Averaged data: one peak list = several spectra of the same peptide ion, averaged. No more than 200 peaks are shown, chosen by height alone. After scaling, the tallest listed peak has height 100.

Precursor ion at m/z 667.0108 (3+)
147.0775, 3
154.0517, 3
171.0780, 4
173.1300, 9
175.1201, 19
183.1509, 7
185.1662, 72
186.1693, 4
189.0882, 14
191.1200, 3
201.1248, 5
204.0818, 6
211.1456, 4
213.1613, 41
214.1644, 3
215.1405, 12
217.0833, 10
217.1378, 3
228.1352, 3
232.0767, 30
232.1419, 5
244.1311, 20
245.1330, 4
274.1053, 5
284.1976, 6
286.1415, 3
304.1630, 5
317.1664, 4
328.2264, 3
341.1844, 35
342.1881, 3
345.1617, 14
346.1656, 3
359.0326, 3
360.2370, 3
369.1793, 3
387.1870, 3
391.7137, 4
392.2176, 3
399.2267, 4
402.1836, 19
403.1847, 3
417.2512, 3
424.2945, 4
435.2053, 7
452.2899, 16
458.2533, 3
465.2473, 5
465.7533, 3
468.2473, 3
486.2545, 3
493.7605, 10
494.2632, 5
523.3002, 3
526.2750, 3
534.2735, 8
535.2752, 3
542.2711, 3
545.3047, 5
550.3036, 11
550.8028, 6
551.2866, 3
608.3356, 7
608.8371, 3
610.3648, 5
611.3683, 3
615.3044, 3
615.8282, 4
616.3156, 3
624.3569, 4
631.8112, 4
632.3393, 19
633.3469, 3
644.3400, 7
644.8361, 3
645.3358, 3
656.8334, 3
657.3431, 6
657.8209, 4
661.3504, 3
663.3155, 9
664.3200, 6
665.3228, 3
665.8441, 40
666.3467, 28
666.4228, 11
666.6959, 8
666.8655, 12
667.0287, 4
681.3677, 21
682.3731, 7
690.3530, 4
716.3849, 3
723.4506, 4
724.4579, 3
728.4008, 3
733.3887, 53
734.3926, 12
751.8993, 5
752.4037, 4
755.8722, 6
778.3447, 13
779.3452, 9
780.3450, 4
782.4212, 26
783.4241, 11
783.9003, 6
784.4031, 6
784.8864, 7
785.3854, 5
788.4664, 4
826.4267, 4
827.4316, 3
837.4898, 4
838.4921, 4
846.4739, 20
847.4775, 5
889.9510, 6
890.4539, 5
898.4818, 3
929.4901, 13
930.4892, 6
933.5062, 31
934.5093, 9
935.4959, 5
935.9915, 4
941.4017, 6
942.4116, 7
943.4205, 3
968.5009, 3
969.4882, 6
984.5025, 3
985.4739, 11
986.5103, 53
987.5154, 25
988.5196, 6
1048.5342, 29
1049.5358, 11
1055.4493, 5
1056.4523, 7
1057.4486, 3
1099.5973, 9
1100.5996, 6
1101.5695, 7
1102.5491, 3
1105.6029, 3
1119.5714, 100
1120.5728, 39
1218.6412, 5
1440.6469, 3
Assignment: EVNNVRGMLGFTGTYKGR [99%]
Modified residues: none | Monoisotopic mass: 1998.0105 Da | Bonds covered: 13 of 17 | Protein: Purine nucleoside phosphorylase DeoD-type (deoD, P0ABP8) | Protein positions: 39-56 | Order not shown by the fragments: V2-R6
Fragment assignments: y1 = 175.12, a2 = 201.12, y2 = 232.14, y5-NH3 2+ = 304.16, y6 2+ = 341.18, y3 = 360.24, y7 2+ = 391.71, y7 2+ M+1 = 392.22, int. RGML = 458.25, y8 2+ = 465.25, y8 2+ M+1 = 465.75, y9 2+ = 493.76, y9 2+ M+1 = 494.26, y4 = 523.30, y10 2+ = 550.30, y10 2+ M+1 = 550.80, y11 2+ = 615.83, y5 = 624.36, y12 2+ = 644.34, y12 2+ M+1 = 644.84, y12 2+ M+2 = 645.34, y6 = 681.37, y6 M+1 = 682.37, y7 = 782.42, y7 M+1 = 783.42, y8 = 929.49, y8 M+1 = 930.49, y17 2+ = 935.50, y17 2+ M+1 = 935.99, y9-H2O = 968.50, y9-NH3 = 969.49, y9 = 986.51, y9 M+1 = 987.52, y9 M+2 = 988.52, y10 = 1099.60, y10 M+1 = 1100.60

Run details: The sample was taken from Escherichia coli. Fragmentation technique: HCD.